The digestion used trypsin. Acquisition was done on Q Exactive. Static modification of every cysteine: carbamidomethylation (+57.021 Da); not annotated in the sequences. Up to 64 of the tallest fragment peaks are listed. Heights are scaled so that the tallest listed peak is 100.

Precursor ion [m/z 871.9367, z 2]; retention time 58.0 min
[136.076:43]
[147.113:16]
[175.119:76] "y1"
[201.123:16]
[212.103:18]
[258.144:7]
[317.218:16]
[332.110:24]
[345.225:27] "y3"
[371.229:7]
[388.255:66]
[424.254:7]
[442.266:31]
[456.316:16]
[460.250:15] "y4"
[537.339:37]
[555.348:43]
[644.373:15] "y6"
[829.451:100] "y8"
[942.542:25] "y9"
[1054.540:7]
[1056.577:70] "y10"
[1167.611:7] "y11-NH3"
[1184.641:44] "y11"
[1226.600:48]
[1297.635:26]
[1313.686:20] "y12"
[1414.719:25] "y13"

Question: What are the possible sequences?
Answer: EAGATEQNINAAIDAVR, almost certain, 99%

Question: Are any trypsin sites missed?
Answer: No.

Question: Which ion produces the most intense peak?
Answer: The peak at m/z 829.451 is the ion y8, which here means the last 8 residues (NAAIDAVR), charge 1+.

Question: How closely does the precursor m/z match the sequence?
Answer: Error -0.4 ppm vs. calculated m/z 871.9370.

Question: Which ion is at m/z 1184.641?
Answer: m/z 1184.641 is due to y11, that is, the last 11 residues (QNINAAIDAVR), charge 1+.